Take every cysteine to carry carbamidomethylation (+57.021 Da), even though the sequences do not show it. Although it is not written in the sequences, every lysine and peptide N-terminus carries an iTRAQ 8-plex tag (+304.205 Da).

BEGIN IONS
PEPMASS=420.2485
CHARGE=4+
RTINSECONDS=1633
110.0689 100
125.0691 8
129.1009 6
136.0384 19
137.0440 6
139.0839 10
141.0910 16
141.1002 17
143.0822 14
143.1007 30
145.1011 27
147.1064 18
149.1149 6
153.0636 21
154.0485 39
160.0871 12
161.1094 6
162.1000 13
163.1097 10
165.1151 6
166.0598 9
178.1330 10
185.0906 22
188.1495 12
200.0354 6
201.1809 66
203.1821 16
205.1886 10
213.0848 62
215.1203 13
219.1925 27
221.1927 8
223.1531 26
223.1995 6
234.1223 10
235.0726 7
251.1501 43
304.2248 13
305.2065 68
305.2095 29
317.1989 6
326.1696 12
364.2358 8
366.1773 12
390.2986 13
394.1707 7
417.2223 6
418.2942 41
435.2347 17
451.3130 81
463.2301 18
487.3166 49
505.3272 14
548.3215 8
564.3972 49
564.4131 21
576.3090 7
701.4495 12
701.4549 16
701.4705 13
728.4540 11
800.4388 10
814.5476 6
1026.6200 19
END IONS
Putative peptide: ISM[+15.9949]PDLHLK (very strong)
Elemental formula: C61[13C]14H128N18[15N]2O20S; Calculated mass: 1676.9745 Da; Mass error: -5.7 ppm; Backbone bonds with an ion: 7 of 8; Protein match: AHNAK nucleoprotein (Ahnak, E9Q616); Protein's organism: Mus musculus; Measured neutral mass: 1676.965 Da
Fragment matches: y1 = 451.3130 | y2 = 564.3972 | y3 = 701.4549 | y4 = 814.5476 | y6 = 1026.6200 | b1 = 418.2942 | b2 = 505.3272 | b2-H2O = 487.3166 | b5-CH4SO = 800.4388 | a1 = 390.2986 | int PDL = 326.1696 | int DLH = 366.1773 | int PDLH = 463.2301 | int PDLHL = 576.3090 | H immonium = 110.0689 | whole tag = 305.2095

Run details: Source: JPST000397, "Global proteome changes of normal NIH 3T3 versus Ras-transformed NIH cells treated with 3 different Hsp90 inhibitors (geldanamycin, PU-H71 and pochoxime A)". The sample originates from Mus musculus. The sample: material: cultured fibroblast cells; time: 24 h treatment; medium: DMEM with 10% fetal bovine serum; mixed in run: normal NIH-3T3 and Ras-transformed NIH-3T3 cells treated with vehicle (DMSO), geldanamycin, PU-H71 or pochoxime A. The protease here was trypsin. The data come from TripleTOF 5600.